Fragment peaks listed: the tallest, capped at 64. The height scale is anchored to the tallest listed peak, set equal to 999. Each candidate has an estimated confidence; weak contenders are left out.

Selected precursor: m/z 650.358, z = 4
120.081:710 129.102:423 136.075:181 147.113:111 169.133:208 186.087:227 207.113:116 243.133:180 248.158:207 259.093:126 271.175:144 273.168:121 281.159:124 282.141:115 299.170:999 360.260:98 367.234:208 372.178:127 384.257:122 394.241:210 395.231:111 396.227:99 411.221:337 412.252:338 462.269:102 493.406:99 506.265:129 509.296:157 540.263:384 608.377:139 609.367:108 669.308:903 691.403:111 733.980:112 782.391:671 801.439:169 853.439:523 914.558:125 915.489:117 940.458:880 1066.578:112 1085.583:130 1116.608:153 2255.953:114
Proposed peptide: QGLLPVLESFKVSFLSALEEYTK
Confidence: secure, 99%
Modifications: none
Elemental formula: C122H192N26O36
Calculated mass: 2597.3993 Da
Share of listed intensity explained: 79%
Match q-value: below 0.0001
Organism: Homo sapiens
Matched peaks: 147.113 y1, 248.158 y2, 411.221 y3, 540.263 y4, 669.308 y5, 782.391 y6, 853.439 y7, 940.458 y8, 186.087 b2, 299.170 b3, 412.252 b4, 608.377 b6, 129.102 y1-H2O, 281.159 b3-H2O, 282.141 b3-NH3, 394.241 b4-H2O, 395.231 b4-NH3, 1066.578 b10-H2O, 1085.583 b20-H2O^2, 271.175 a3, 384.257 a4, 243.133 internal LE, 259.093 internal EE, 372.178 internal LEE, 462.269 internal SFKV, 120.081 immonium F, 136.075 immonium Y

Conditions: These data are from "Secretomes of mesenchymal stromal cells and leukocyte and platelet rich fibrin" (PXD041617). Derived from Homo sapiens. Sample conditions: material: L-PRF conditioned medium; extract: conditioned medium, 3 kDa ultrafiltration. Proteins were digested with trypsin. Instrument: LTQ Orbitrap Elite, HCD.